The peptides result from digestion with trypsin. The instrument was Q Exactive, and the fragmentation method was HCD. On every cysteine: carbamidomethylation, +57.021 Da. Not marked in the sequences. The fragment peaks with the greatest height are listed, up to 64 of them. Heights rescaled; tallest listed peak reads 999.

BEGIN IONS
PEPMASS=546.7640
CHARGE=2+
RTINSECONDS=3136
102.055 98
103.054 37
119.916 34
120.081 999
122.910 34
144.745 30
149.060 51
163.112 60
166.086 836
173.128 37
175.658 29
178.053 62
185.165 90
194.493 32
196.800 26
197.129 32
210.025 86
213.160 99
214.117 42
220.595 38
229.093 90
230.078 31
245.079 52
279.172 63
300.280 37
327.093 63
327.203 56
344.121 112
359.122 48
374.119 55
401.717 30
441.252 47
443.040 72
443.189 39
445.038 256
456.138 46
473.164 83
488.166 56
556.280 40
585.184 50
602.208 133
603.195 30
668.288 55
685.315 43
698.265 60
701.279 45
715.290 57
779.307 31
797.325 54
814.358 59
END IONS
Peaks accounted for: 166.086 y(1); 279.172 y(2); 213.160 b(2); 327.203 b(3); 685.315 b(6); 814.358 b(7); 668.288 b(6)-NH3; 797.325 b(7)-NH3; 185.165 a(2); 214.117 internal VN; 229.093 internal NN; 230.078 internal ND; 245.079 internal DE; 344.121 internal NND; 359.122 internal NDE; 374.119 internal DEE; 443.189 internal VNND; 473.164 internal NNDE; 488.166 internal NDEE; 102.055 E immonium; 120.081 F immonium
First choice: IVNNDEEIF (confidence 99%)
Error: -0.1 ppm | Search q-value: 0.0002 | Neutral mass: 1091.513 Da | Order not shown by the fragments: I1-V2, N4-E6